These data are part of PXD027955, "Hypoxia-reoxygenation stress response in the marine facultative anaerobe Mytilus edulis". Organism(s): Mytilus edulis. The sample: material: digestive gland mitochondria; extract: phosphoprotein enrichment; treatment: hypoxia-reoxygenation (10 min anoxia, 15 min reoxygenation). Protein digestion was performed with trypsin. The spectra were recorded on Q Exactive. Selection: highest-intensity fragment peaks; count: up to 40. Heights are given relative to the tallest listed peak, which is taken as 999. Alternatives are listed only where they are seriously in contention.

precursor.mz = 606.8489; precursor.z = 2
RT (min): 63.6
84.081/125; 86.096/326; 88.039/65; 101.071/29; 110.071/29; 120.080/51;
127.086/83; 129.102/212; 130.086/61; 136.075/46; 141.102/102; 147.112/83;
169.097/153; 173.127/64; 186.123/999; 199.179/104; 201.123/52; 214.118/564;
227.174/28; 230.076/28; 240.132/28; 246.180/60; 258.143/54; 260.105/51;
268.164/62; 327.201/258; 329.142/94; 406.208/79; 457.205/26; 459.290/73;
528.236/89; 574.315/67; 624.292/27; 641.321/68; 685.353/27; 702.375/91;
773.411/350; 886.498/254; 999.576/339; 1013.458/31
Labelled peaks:
mz,ion
147.11,y(1)
246.18,y(2)
459.29,y(4)
574.32,y(5)
702.38,y(6)
773.41,y(7)
886.50,y(8)
999.58,y(9)
214.12,b(2)
327.20,b(3)
129.10,y(1)-H2O
130.09,y(1)-NH3
685.35,y(6)-NH3
186.12,a(2)
199.18,int(LL-CO)
227.17,int(LL)
230.08,int(DN)
329.14,int(DNV)
457.21,int(QDNV)
84.08,imm(K-NH3)
86.10,imm(L/I)
88.04,imm(D)
101.07,imm(Q)
Best hit: NVLLAQDNVVK
How sure: 99%
Calculated mass: 1211.6874 Da
Precursor error: -3.4 ppm
Cleavages seen: 8 of 10